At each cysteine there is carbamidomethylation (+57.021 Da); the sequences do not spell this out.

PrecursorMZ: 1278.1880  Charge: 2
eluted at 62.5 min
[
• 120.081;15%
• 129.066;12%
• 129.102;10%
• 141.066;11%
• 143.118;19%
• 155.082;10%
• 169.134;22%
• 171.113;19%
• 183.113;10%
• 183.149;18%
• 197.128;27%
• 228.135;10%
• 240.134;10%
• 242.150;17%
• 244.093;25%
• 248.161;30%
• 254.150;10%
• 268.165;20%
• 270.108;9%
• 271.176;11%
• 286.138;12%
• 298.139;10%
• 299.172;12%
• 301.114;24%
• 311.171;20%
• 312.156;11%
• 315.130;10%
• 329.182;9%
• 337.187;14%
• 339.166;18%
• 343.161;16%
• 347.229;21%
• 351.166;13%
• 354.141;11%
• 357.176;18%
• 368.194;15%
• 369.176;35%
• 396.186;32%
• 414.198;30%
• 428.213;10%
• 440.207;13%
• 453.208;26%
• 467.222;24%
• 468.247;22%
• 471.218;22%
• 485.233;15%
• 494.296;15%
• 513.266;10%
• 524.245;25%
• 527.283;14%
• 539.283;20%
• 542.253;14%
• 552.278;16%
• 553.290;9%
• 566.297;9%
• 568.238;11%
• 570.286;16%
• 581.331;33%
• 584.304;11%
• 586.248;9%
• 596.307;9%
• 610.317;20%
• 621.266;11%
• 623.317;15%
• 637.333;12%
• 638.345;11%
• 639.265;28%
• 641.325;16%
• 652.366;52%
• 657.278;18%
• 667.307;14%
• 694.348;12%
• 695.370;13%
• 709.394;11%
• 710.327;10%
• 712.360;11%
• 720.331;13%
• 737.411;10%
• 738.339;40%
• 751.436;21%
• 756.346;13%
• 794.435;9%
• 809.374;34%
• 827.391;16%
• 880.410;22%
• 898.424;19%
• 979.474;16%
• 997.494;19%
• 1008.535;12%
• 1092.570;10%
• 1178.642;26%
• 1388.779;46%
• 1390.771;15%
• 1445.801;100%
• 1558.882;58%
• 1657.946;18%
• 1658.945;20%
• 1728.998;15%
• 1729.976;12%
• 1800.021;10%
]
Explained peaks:
248.161: y2 +TK
347.229: y3 +V
494.296: y4 +F
581.331: y5 +S
652.366: y6 +A
751.436: y7 +V
1008.535: y9 +QE
1178.642: y11 +GL
1388.779: y13 +PL
1445.801: y14 +G
1558.882: y15 +L
1657.946: y16 +V
1728.998: y17 +A
1800.021: y18 +A
244.093: b3 +ADG
357.176: b4 +L
414.198: b5 +G
485.233: b6 +A
542.253: b7 +G
657.278: b8 +D
756.346: b9 +V
827.391: b10 +A
898.424: b11 +A
997.494: b12 +V
129.102: y1-H2O
339.166: b4-H2O
396.186: b5-H2O
467.222: b6-H2O
524.245: b7-H2O
639.265: b8-H2O
738.339: b9-H2O
809.374: b10-H2O
880.410: b11-H2O
979.474: b12-H2O
1092.570: b13-H2O
329.182: a4
129.066: GA internal
143.118: GL-CO internal
155.082: GP internal
171.113: GL internal
228.135: GLG internal
242.150: LQ internal
268.165: LGP internal
286.138: DGL internal
299.172: GLQ internal
301.114: GAGD internal
343.161: DGLG internal
428.213: GLQE internal
120.081: Imm-F
1658.945: y16 isotope
Potential peptides:
1. ADGLGAGDVAAVLGPLGLQEVASFVTK, 0.99
Calculated mass: 2554.3643 Da; Error: -1.1 ppm; Protein: Thiamine-triphosphatase (THTPA, Q9BU02); Species: Homo sapiens

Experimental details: organism=Homo sapiens. Proteolysis was carried out with trypsin. The spectra were recorded with HCD fragmentation.